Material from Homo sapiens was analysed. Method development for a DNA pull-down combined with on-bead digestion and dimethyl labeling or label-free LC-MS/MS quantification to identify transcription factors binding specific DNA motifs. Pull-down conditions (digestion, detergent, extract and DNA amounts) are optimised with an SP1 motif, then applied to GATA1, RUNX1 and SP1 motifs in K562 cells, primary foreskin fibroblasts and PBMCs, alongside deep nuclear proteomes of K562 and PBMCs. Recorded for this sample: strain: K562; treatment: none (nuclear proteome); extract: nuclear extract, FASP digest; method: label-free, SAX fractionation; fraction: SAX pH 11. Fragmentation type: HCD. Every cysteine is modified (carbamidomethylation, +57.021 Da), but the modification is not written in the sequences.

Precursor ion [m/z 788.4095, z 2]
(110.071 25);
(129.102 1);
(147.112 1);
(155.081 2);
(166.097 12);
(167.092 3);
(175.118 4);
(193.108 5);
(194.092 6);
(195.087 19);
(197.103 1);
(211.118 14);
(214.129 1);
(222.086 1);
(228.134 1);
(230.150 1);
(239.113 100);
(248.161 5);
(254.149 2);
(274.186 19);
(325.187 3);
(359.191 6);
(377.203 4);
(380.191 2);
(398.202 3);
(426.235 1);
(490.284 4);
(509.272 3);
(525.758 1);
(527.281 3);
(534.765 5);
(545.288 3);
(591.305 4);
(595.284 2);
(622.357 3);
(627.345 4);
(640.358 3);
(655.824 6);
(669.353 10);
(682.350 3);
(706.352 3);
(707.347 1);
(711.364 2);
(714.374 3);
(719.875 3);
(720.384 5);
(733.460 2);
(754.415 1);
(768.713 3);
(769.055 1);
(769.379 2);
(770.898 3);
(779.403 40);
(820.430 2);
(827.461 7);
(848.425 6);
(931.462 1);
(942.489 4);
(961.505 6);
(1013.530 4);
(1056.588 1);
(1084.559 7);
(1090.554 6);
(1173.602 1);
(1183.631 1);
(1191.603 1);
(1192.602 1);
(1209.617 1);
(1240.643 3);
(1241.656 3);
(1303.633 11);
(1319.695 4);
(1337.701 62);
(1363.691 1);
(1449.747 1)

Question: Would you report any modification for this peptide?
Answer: Modifications to report: none.

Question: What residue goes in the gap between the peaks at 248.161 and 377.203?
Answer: Taking the difference yields 129.042, in agreement with glutamate (E), residue mass 129.043.

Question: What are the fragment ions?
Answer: {"110.071": "H immonium", "129.102": "y1-H2O+", "147.112": "y1+", "155.081": "int. PG", "211.118": "a2+", "228.134": "int. GVA", "230.150": "y2-H2O+", "239.113": "b2+", "248.161": "y2+", "254.149": "int. PGV", "325.187": "int. PGVA", "359.191": "y3-H2O+", "377.203": "y3+", "380.191": "int. HIE", "490.284": "y4+", "534.765": "b11-H2O++", "545.288": "b6-H2O+", "591.305": "b12-H2O++", "627.345": "y5+", "655.824": "b13-H2O++", "669.353": "y13++", "706.352": "b14-H2O++", "711.364": "y14-NH3++", "714.374": "y6+", "719.875": "y14++", "720.384": "y14++ isotope", "779.403": "precursor-H2O++", "827.461": "y7+", "931.462": "b10-H2O+", "942.489": "y8+", "1013.530": "y9+", "1084.559": "y10+", "1183.631": "y11+", "1240.643": "y12+", "1241.656": "y12+ isotope", "1319.695": "y13-H2O+", "1337.701": "y13+"}

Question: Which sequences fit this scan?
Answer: HTPGVAADLSHIETK
Reliability: 99%

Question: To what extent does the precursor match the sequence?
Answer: Calculated m/z: 788.4099; error: -0.5 ppm.

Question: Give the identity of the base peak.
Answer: m/z 239.113, ion b2+, the first 2 residues (HT), charge 1+.